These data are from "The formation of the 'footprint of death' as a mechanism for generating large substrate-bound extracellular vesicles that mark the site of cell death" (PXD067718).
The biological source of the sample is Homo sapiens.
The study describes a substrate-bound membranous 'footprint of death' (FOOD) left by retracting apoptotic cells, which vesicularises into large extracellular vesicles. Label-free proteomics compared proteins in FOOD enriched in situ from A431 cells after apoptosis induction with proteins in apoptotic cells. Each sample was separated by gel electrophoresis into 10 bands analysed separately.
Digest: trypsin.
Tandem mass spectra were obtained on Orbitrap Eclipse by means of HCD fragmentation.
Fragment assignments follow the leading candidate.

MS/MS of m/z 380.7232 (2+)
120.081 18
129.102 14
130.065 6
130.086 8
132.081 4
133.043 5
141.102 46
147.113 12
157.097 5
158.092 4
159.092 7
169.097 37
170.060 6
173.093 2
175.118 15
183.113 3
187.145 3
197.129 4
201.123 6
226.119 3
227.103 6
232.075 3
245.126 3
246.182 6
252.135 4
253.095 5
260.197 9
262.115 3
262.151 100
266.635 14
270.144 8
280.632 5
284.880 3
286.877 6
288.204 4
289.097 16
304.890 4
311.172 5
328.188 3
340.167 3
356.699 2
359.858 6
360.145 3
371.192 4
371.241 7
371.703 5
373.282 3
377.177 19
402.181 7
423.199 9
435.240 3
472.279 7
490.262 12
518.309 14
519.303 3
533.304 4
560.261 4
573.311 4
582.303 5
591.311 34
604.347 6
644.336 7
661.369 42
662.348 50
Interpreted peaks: a2 = 129.10, y1-NH3 = 130.09, imm C(cam) = 133.04, y1 = 147.11, b2 = 157.10, y2 = 260.20, y3 = 373.28, y4 = 533.30, y5 = 604.35, y6-NH3 = 644.34, y6 = 661.37
Candidates:
* VGAC(cam)ILK, confident, 99%
Mods: carbamidomethylation on C4; Mass error: +0.7 ppm; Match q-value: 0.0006; Organism: Homo sapiens; Neutral mass: 759.432 Da; Residues the ladder does not order: none
Further peaks fit a co-eluting peptide: HDLGHFM(ox)LR (3+, m/z 381.19): y1 = 175.12, b2 = 253.10, y2 = 288.20, b4 = 423.20, y3 = 435.24, b5 = 560.26, y4 = 582.30